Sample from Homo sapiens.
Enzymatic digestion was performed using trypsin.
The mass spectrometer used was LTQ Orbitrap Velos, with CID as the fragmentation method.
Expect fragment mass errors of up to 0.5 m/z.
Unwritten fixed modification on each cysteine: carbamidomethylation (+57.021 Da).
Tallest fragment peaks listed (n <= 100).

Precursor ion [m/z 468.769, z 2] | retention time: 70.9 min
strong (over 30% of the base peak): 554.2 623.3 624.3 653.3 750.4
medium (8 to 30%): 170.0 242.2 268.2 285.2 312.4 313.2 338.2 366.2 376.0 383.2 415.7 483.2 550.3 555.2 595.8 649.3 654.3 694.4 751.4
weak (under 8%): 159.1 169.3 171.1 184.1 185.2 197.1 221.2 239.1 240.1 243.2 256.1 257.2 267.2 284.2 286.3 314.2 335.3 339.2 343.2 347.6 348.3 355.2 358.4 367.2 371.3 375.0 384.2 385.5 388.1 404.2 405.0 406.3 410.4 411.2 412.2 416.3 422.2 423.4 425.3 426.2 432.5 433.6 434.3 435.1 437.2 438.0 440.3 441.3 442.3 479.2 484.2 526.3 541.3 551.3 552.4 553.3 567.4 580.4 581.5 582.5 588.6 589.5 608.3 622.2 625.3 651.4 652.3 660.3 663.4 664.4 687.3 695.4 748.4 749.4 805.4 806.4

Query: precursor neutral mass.
Result 935.523 Da; calc: (m/z − 1.00728) × 2.

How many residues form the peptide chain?
Length: 8 residues.

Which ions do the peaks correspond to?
{"185.2": "y1 +R(+10.01)", "242.2": "y2 +G", "313.2": "y3 +A", "550.3": "y5 +R(+10.01)A", "663.4": "y6 +L", "750.4": "y7 +S", "376.0": "y7++", "553.3": "b4", "366.2": "y4-H2O", "256.1": "b2-H2O", "551.3": "y5 isotope", "664.4": "y6 isotope"}

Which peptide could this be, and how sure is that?
WSLR(+10.01)AAGR(+10.01) [0.99]

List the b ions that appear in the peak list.
b4.

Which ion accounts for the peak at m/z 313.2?
For m/z 313.2, the assignment is y3: the last 3 residues (AGR), charge 1+.